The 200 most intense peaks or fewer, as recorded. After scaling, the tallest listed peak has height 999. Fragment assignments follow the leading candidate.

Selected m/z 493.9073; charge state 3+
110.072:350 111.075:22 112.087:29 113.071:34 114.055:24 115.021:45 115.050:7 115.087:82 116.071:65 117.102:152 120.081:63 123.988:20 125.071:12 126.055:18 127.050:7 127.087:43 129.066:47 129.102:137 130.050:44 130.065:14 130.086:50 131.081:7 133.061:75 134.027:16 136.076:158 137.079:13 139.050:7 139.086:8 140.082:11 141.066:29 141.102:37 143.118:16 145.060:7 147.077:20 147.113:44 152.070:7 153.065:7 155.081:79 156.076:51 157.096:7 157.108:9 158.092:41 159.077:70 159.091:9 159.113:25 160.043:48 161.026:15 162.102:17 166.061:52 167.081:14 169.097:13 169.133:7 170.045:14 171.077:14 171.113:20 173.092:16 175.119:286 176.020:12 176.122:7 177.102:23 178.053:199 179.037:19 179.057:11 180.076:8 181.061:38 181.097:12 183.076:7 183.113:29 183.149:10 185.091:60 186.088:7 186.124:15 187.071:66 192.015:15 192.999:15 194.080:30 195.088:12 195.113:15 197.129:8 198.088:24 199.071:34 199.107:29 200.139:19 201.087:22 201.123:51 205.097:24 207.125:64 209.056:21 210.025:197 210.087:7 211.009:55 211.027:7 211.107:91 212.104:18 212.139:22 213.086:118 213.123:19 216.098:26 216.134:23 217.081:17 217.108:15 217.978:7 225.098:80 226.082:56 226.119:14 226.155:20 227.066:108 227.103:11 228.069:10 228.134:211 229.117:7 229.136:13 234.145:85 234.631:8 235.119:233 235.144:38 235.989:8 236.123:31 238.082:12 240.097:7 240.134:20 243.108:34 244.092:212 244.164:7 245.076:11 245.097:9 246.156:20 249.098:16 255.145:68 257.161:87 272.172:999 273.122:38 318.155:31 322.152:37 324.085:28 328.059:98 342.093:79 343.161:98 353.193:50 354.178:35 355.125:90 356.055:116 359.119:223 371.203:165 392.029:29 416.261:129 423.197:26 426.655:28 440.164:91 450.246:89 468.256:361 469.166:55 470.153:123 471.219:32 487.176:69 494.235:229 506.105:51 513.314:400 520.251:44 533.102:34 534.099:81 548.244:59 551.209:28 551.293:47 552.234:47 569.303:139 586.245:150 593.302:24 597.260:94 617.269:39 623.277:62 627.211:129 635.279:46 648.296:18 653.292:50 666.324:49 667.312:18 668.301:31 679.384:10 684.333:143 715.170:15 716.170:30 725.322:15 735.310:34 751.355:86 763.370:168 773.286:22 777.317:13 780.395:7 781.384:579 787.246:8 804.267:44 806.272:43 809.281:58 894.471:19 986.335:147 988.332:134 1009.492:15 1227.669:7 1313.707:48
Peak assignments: imm(H) at 110.072 | imm(H) iso1 at 111.075 | y1-18 at 129.102 | y1-17 at 130.086 | y1 at 147.113 | y3-18^2 at 177.102 | a2 at 200.139 | b2-17 at 211.107 | y2-18 at 216.134 | y4-17^2 at 226.119 | b2 at 228.134 | b2 iso1 at 229.136 | y2 at 234.145 | y4^2 at 234.631 | internal PHS at 322.152 | b3 at 343.161 | y3-18 at 353.193 | y3-17 at 354.178 | internal DQD at 359.119 | y3 at 371.203 | internal TPHS at 423.197 | y4-18 at 450.246 | y4 at 468.256 | b4 at 471.219 | internal QDQD at 487.176 | internal PN[+0.9840]TPH at 548.244 | y5-18 at 551.293 | y5 at 569.303 | b5 at 586.245 | internal PN[+0.9840]TPHS at 635.279 | y6-18 at 666.324 | y6 at 684.333 | y7-18 at 763.370 | y7 at 781.384 | y8 at 894.471 | y9 at 1009.492
ID: VQDQDLPN[+0.9840]TPHSK (prob. 0.99)
Modifications: deamidation on N8
Formula: C62H98N18O24
Mass error: -0.0 ppm
Backbone bonds with an ion: 11 of 12
From protein: Desmocollin-1 (DSC1, Q08554)
Position in protein: 377-389
Organism: Homo sapiens

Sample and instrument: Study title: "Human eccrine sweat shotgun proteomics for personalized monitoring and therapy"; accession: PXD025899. Species sampled: Homo sapiens. Recorded for this sample: material: eccrine sweat; clinical group: healthy. Proteins were proteolysed with trypsin. The instrument used was Q Exactive Plus. Note that fragments of known charge are reported as if singly charged.